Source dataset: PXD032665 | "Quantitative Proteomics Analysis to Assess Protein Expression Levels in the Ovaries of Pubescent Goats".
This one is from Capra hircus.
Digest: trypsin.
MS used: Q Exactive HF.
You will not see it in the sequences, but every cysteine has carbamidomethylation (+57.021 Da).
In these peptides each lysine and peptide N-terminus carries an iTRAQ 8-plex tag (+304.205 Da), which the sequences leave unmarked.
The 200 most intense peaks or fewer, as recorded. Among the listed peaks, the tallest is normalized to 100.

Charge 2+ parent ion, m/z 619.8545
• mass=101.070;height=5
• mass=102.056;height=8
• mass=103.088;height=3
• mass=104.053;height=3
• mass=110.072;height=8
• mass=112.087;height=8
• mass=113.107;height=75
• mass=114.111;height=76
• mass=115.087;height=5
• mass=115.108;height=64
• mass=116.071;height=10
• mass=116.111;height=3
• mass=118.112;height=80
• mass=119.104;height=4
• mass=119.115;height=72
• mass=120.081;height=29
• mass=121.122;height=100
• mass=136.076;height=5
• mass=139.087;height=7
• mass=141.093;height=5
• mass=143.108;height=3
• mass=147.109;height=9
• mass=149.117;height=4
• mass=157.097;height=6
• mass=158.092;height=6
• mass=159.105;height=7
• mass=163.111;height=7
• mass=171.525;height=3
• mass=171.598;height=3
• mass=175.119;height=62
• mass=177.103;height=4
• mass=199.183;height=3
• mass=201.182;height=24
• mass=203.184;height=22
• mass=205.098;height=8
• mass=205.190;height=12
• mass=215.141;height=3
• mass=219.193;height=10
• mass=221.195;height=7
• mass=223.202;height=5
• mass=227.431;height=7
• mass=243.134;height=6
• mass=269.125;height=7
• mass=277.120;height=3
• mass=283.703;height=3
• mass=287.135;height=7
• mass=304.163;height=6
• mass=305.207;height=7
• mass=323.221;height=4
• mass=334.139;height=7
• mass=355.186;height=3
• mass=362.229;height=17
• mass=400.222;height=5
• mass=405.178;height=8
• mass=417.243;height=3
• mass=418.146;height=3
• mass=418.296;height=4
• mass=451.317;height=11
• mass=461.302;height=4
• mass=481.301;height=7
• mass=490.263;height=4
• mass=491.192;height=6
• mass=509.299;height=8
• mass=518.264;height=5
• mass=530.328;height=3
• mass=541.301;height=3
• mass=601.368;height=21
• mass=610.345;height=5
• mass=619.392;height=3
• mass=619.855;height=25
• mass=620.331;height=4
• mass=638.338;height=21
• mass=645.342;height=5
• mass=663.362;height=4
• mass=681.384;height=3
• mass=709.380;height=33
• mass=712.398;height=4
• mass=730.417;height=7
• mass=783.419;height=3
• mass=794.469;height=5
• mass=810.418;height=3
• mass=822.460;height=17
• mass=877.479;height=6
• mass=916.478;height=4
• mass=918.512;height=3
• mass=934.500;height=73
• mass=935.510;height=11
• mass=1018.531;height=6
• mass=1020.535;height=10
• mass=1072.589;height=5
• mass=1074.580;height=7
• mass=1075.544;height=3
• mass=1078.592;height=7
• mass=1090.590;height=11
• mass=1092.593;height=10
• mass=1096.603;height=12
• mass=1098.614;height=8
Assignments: y1+ +R = 175.119 | y2+ +E = 304.163 | y3+ +I = 417.243 | y4+ +L = 530.328 | y5+ +A = 601.368 | y6+ +E = 730.417 | y7+ +F = 877.479 | b1+ +G = 362.229 | b2+ +F = 509.299 | b3+ +E = 638.338 | b4+ +A = 709.380 | b5+ +L = 822.460 | y1-NH3+ = 158.092 | y2-NH3+ = 287.135 | y3-NH3+ = 400.222 | y6-H2O+ = 712.398 | a2+ = 481.301 | a3+ = 610.345 | a4+ = 681.384 | a5+ = 794.469 | prec++ = 619.855 | E immonium = 102.056 | R-NH3 immonium = 112.087 | reporter = 113.107 | reporter = 114.111 | reporter = 115.108 | reporter = 116.111 | reporter = 118.112 | reporter = 119.104 | reporter = 119.115 | reporter = 121.122
Interpretation: GFEALIER, 99%
Molecular formula: C49[13C]7H91N14[15N]O16 | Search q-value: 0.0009 | Organism: Capra hircus | Observed mass: 1237.694 Da | Order not shown by the fragments: none